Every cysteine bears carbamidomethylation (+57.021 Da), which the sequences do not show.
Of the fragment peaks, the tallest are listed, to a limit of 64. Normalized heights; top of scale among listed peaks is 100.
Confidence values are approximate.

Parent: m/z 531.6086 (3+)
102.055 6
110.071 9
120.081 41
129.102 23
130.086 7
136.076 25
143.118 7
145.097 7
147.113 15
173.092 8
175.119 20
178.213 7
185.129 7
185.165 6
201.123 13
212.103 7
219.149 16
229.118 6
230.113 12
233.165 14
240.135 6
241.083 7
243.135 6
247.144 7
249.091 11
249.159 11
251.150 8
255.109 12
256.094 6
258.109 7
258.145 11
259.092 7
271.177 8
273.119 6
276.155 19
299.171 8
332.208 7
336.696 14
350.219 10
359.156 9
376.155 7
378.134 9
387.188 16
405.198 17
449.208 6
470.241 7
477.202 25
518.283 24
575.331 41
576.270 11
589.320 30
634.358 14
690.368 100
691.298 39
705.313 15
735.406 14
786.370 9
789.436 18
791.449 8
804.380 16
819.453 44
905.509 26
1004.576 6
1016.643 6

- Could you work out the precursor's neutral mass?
  1591.804 Da = 3 × (m/z − 1.00728).

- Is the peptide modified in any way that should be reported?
  Yes. Reportable: oxidation on M2.

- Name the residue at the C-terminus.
  Lysine [K].

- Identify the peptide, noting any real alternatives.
  TM[Oxidation]EVVDLVTAIEEK
Conf.: 0.99
Could also be: none in contention

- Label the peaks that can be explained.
  y1	147.113
y2	276.155
y3	405.198
y4	518.283
y5	589.320
y6	690.368
y7	789.436
b2	249.091
b3	378.134
b4	477.202
b5	576.270
b6	691.298
b7	804.380
y1-H2O	129.102
y1-NH3	130.086
y2-H2O	258.145
y3-H2O	387.188
b7-H2O	786.370
a4	449.208
internal TA-CO	145.097
internal TA	173.092
internal AI	185.129
internal VT	201.123
internal EV	229.118
internal EE-H2O	241.083
internal IE	243.135
internal EE	259.092
internal M[Oxidation]EV	376.155
imm E	102.055

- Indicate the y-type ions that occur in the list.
  y1, y2, y3, y4, y5, y6 and y7.

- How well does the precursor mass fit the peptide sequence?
  Calculated m/z: 531.6078; error: +1.6 ppm.

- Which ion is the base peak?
  The annotation at m/z 690.368 is y6, which stands for the last 6 residues (TAIEEK), charge 1+.

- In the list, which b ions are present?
  b2, b3, b4, b5, b6 and b7.